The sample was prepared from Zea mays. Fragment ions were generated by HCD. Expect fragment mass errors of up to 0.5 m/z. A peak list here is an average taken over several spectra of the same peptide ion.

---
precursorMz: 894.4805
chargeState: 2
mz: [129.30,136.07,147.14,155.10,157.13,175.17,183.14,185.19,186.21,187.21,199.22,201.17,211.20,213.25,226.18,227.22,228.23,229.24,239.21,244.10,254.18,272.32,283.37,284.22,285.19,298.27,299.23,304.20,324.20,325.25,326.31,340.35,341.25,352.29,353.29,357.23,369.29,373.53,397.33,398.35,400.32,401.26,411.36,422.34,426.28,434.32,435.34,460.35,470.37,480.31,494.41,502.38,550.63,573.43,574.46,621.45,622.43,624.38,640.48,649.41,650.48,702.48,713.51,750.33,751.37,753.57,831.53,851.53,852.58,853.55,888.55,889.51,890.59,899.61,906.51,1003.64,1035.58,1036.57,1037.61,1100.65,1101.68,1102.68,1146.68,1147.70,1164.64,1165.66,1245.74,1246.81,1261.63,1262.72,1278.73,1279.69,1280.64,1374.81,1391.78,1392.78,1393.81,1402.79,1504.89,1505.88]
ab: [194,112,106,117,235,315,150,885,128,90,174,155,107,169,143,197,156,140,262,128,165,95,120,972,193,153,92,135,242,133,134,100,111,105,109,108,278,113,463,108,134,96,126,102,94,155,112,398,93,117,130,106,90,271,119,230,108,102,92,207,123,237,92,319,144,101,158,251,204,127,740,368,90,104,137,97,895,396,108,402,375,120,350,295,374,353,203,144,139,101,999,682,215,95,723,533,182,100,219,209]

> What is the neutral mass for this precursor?
Computed: 1786.946 Da. Method: (m/z − 1.00728) × 2.

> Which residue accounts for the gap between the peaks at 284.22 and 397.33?
Subtraction gives 113.11, which matches the residue mass of leucine or isoleucine (L/I) (113.08).

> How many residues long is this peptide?
A total of 16 residues.

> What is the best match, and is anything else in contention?
IAVILNEFGEEIGVER, 0.99

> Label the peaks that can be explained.
157.13 → a2 or y1-H2O
175.17 → y1
185.19 → b2
284.22 → b3
304.20 → y2
369.29 → a4
397.33 → b4
398.35 → b4 iso1
460.35 → y4
573.43 → y5
574.46 → y5 iso1
624.38 → b6
702.48 → y6
753.57 → b7
831.53 → y7
888.55 → y8
889.51 → y8 iso1
1035.58 → y9
1036.57 → y9 iso1
1164.64 → y10
1261.63 → y11-NH3
1262.72 → y11-NH3 iso1
1278.73 → y11
1279.69 → y11 iso1
1391.78 → y12
1392.78 → y12 iso1
1504.89 → y13
1505.88 → y13 iso1

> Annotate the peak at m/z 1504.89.
The ion at m/z 1504.89 is y13, corresponding to the last 13 residues (ILNEFGEEIGVER), charge 1+.

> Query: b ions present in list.
b2, b3, b4, b6 and b7.